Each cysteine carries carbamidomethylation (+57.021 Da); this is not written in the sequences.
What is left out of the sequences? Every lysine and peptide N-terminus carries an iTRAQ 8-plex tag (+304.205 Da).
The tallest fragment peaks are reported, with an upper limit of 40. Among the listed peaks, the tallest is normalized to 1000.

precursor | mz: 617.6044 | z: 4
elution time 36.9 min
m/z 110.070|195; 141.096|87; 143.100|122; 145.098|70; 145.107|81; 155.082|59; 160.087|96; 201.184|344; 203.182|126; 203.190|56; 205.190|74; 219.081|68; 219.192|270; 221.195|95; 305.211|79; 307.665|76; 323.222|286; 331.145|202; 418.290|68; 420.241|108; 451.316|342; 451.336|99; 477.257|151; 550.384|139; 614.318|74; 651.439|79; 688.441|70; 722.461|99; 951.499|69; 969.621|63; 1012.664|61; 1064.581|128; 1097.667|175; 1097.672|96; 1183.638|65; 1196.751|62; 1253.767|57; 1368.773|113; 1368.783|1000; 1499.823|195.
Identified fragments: y1 +K at 451.316, y2 +V at 550.384, y3 +T at 651.439, y4 +A at 722.461, b1 +L at 418.290, b3 +NR at 688.441, b6 +LPA at 969.621, b8 +AG at 1097.672, b9 +V at 1196.751, b10 +G at 1253.767, b11 +D at 1368.783, b12 +M at 1499.823, cleaved tag at 305.211
Assignment: LNRLPAAGVGDMVM[Oxidation]ATVK (favoured); or LNRLPAAGVGDM[Oxidation]VMATVK (outside chance)
Source protein: Large ribosomal subunit protein uL14 (Rpl23, P62830) | Location: 49-66 | Protein's organism: Mus musculus

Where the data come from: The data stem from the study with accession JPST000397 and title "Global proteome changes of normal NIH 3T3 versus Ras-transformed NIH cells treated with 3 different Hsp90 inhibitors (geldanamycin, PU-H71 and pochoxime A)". Species sampled: Mus musculus. Conditions of this sample: material: cultured fibroblast cells; time: 24 h treatment; medium: DMEM with 10% fetal bovine serum; mixed in run: normal NIH-3T3 and Ras-transformed NIH-3T3 cells treated with vehicle (DMSO), geldanamycin, PU-H71 or pochoxime A. The protease used was trypsin. For these measurements the instrument was TripleTOF 5600.